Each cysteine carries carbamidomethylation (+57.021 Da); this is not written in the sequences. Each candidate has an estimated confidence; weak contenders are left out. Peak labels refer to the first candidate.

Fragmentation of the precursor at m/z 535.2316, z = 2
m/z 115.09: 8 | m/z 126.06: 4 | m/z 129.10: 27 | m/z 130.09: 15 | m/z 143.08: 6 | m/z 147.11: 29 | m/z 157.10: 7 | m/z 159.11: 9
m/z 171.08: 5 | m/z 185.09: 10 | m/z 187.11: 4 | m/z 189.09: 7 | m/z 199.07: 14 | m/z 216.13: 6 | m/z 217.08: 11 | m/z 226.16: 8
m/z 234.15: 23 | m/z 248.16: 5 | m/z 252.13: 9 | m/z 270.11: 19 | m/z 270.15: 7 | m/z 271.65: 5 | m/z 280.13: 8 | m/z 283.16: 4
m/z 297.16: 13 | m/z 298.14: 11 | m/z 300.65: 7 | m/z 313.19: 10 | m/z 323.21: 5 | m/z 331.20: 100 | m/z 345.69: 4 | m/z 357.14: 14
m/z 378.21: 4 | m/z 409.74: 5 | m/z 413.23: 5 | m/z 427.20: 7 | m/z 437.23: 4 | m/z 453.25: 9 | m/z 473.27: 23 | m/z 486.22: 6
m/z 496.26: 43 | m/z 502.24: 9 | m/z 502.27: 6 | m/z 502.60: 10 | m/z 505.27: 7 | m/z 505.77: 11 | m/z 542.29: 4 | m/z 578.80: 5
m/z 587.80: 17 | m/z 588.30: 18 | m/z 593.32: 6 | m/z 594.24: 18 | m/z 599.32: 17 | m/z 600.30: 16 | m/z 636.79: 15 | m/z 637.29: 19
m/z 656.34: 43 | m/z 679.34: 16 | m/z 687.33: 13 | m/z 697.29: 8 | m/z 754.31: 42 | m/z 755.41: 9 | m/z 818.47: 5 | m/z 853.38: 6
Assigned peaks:
mz,ion
147.11,y1 +K
248.16,y2 +T
473.27,y4 +PQ
697.29,y6 +GS(ph)
754.31,y7 +G
853.38,y8 +V
427.20,y8 2+
217.08,b2 +ES
129.10,y1-H2O
130.09,y1-NH3
542.29,y5-H3PO4
271.65,y5-H3PO4 2+
599.32,y6-H3PO4
656.34,y7-H3PO4
755.41,y8-H3PO4
378.21,y8-H3PO4 2+
199.07,b2-H2O
298.14,b3-H2O
189.09,a2
Candidate: ESVGGS(ph)PQTK [99%]
Mods: phosphorylation on S6
Calculated mass: 1068.4489 Da
Cleavages seen: 6 of 9
Protein: Dematin (DMTN, Q08495)
Location: 151-160
Neutral mass: 1068.449 Da
Residues the ladder does not order: E1-S2, G5-S6, P7-Q8

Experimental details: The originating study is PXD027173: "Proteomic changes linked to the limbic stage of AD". Species of origin: Homo sapiens. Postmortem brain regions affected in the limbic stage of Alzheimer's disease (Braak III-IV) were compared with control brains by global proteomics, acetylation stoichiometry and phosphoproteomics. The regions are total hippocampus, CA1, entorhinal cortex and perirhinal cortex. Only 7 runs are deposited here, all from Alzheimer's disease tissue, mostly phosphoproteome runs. Conditions of this sample: material: brain tissue, hippocampal formation; clinical group: Alzheimer's disease (Braak stage III-IV); extract: Fe(III)-IMAC phosphopeptide enrichment. The proteins underwent trypsin digestion. Measured on Q Exactive HF (HCD).